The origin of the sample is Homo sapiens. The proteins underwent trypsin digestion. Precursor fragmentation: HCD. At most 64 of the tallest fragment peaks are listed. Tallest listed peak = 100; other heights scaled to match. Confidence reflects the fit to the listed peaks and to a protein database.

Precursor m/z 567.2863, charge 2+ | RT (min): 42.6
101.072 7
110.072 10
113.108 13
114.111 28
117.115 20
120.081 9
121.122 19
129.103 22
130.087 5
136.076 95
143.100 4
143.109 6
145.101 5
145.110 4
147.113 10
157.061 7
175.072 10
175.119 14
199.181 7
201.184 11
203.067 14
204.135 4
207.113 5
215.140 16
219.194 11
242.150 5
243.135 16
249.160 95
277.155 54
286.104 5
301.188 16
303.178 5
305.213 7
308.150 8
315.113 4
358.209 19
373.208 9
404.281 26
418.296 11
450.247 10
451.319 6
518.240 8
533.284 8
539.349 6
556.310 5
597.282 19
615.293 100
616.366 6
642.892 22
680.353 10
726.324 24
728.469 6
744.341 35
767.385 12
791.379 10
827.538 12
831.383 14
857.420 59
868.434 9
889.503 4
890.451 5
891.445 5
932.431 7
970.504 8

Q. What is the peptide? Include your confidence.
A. {"YLIEPC(+57.02)GPGK": 0.99}

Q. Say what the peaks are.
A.
mz,ion
129.10,y(1)-H2O
130.09,y(1)-NH3
136.08,Imm-Y
147.11,y(1)
204.14,y(2)
215.14,int(IE-CO)
243.14,int(IE)
249.16,a(2)
277.16,b(2)
301.19,y(3)
308.15,y(6)++
315.11,int(PC(+57.02)G)
358.21,y(4)
518.24,y(5)
615.29,y(6)
726.32,y(7)-H2O
744.34,y(7)
857.42,y(8)
970.50,y(9)

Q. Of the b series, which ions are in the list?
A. b2.